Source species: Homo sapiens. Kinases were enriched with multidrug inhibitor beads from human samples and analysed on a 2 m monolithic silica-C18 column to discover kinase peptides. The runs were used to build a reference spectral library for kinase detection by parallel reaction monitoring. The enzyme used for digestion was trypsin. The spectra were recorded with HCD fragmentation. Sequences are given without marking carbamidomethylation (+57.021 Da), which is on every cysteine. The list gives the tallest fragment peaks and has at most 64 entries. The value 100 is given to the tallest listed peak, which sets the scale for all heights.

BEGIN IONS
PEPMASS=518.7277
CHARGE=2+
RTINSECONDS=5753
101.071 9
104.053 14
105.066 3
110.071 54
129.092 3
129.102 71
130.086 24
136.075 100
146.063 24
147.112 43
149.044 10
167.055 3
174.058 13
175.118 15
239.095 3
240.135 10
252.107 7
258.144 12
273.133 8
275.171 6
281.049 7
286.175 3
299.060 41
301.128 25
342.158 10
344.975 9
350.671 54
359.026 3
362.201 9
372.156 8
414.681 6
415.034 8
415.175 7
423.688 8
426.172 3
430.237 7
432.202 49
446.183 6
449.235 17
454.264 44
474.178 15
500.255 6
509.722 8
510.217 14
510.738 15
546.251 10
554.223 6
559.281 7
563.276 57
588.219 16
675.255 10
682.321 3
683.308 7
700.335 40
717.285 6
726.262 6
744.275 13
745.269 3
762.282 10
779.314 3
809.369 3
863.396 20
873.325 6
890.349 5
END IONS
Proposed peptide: [+42.0106]-MYHNSSQK 0.99
Modifications: acetylation on the N-terminus
Monoisotopic mass: 1035.4444 Da
Mass error: -3.4 ppm
Intensity explained: 76%
Taxon: Homo sapiens
Measured neutral mass: 1035.441 Da
Stretches of unproven order: none
Peaks accounted for: 101.07 -> immonium Q, 104.05 -> immonium M, 110.07 -> immonium H, 129.10 -> y1-H2O, 130.09 -> y1-NH3, 136.08 -> immonium Y, 146.06 -> a1, 147.11 -> y1, 174.06 -> b1, 252.11 -> internal-HN, 258.14 -> y2-NH3, 273.13 -> internal-YH-CO, 275.17 -> y2, 301.13 -> internal-YH, 342.16 -> y6-NH3^2+, 350.67 -> y6^2+, 362.20 -> y3, 423.69 -> y7-NH3^2+, 426.17 -> internal-HNSS, 432.20 -> y7^2+, 446.18 -> a3, 449.24 -> y4, 474.18 -> b3, 509.72 -> parent-H2O^2+, 510.22 -> parent-NH3^2+, 546.25 -> y5-NH3, 563.28 -> y5, 588.22 -> b4, 675.26 -> b5, 682.32 -> y6-H2O, 683.31 -> y6-NH3, 700.34 -> y6, 744.28 -> b6-H2O, 762.28 -> b6, 863.40 -> y7, 890.35 -> b7